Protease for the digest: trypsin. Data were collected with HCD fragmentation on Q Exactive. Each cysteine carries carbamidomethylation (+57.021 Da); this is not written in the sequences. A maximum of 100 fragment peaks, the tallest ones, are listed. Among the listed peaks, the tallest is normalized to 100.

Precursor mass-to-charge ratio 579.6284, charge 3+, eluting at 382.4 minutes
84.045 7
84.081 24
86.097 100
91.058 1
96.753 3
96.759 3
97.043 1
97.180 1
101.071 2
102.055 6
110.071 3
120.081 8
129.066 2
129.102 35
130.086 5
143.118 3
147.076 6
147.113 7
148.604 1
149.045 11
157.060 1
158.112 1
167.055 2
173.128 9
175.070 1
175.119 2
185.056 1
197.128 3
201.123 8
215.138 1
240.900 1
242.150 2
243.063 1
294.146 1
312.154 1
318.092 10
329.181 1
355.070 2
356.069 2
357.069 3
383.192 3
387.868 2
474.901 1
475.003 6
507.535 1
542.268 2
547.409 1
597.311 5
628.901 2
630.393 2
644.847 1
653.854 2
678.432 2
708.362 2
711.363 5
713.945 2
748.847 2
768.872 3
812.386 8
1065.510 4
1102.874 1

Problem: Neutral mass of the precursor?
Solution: A neutral mass of 1735.863 Da follows from (m/z − 1.00728) × 3.

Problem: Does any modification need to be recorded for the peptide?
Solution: None to report.

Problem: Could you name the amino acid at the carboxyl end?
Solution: That is lysine (K).

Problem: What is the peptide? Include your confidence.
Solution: ISDDIKDEIERFEK, probability 0.99

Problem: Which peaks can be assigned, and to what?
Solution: imm. E-H2O at 84.05, imm. K-NH3 at 84.08, imm. L/I at 86.10, imm. E at 102.06, imm. F at 120.08, y1-H2O at 129.10, y1-NH3 at 130.09, y1 at 147.11, a2 at 173.13, b2 at 201.12, internal-SDD at 318.09, y9++ at 597.31, y10-H2O++ at 644.85, y10++ at 653.85, y5 at 708.36, y11++ at 711.36, y12++ at 768.87, y13++ at 812.39, y8 at 1065.51

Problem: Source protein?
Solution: Sorting nexin-2 (TRIADDRAFT_22154, B3RSC5, Trichoplax adhaerens), residues 326 to 339.

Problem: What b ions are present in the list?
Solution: b2.

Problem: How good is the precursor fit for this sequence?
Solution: m/z calculated: 579.6282. Resulting error: +0.3 ppm.

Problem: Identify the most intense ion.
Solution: The m/z 86.097 peak is imm. L/I, meaning the immonium ion of leucine or isoleucine.